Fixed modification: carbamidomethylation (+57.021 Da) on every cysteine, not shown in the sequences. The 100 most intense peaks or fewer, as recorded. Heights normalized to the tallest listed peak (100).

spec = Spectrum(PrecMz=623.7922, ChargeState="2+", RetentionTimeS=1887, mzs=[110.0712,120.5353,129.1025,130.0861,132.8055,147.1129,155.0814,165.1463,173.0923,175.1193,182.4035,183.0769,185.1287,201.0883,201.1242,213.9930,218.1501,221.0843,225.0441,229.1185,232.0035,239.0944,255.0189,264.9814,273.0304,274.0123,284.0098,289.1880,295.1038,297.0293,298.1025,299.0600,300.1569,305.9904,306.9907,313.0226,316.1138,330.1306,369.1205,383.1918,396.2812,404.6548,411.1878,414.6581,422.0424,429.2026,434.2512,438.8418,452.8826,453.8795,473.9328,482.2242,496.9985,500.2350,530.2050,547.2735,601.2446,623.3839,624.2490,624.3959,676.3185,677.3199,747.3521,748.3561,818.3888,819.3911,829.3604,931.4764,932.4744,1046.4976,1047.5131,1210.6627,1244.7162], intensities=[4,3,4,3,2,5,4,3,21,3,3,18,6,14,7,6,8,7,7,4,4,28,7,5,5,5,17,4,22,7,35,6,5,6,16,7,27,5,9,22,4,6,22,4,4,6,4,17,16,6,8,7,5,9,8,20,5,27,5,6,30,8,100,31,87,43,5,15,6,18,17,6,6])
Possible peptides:
- EADLAAQ[Deamidated]EEAAK [99%]
Calculated monoisotopic mass: 1245.5725 Da
Mass error: -2.1 ppm
Matched intensity: 61%
Cleavages seen: 10 of 11
Precursor neutral mass: 1245.570 Da
What each peak is: [(129.1025, "y1-H2O"), (130.0861, "y1-NH3"), (147.1129, "y1"), (173.0923, "a2"), (183.0769, "b2-H2O"), (185.1287, "int LA"), (201.0883, "b2"), (201.1242, "y2-NH3"), (218.1501, "y2"), (229.1185, "int DL"), (289.1880, "y3"), (298.1025, "b3-H2O"), (300.1569, "int ADL"), (316.1138, "b3"), (330.1306, "int AQ[Deamidated]E"), (411.1878, "b4-H2O"), (429.2026, "b4"), (482.2242, "b5-H2O"), (500.2350, "b5"), (547.2735, "y5"), (676.3185, "y6"), (677.3199, "y6 iso1"), (747.3521, "y7"), (748.3561, "y7 iso1"), (818.3888, "y8"), (819.3911, "y8 iso1"), (829.3604, "b8"), (931.4764, "y9"), (932.4744, "y9 iso1"), (1046.4976, "y10")]

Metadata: Sample organism: Homo sapiens. The proteins had been digested by trypsin. How were the ions fragmented? By HCD.